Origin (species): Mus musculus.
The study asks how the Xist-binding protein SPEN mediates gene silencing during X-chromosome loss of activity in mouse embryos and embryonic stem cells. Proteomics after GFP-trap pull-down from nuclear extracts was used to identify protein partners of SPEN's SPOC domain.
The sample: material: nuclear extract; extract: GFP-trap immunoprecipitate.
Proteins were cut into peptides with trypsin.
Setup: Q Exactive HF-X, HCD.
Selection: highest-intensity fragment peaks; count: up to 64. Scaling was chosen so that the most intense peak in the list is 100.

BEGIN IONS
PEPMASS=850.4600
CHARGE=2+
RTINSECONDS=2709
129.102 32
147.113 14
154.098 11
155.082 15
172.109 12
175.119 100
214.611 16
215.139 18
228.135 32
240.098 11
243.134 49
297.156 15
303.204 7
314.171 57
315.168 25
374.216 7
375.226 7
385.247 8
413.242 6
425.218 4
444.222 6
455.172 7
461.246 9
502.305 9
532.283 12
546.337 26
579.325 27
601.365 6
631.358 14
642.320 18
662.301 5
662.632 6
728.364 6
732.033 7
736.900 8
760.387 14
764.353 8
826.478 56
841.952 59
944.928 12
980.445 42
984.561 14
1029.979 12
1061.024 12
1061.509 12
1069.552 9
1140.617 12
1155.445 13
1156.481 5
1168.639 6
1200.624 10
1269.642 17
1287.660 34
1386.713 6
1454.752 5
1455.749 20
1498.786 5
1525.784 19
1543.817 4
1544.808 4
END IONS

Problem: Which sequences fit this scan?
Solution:
1. VQSVEQIREVASGAAR (high)

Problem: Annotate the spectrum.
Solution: 175.119 = y1; 374.216 = y4; 461.246 = y5; 532.283 = y6; 631.358 = y7; 760.387 = y8; 579.325 = y11^2; 736.900 = y14^2; 228.135 = b2; 315.168 = b3; 1069.552 = b9; 1168.639 = b10; 1454.752 = b14; 1525.784 = b15; 444.222 = y5-NH3; 1140.617 = y11-NH3; 1269.642 = y12-NH3; 1455.749 = y14-NH3; 297.156 = b3-H2O; 841.952 = parent-NH3^2

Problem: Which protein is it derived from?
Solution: C-terminal-binding protein 1 (Ctbp1, O88712), residues 156 to 171; the same sequence is also encoded elsewhere (other genes: 1).

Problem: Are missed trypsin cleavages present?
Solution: It contains 1, located after R8.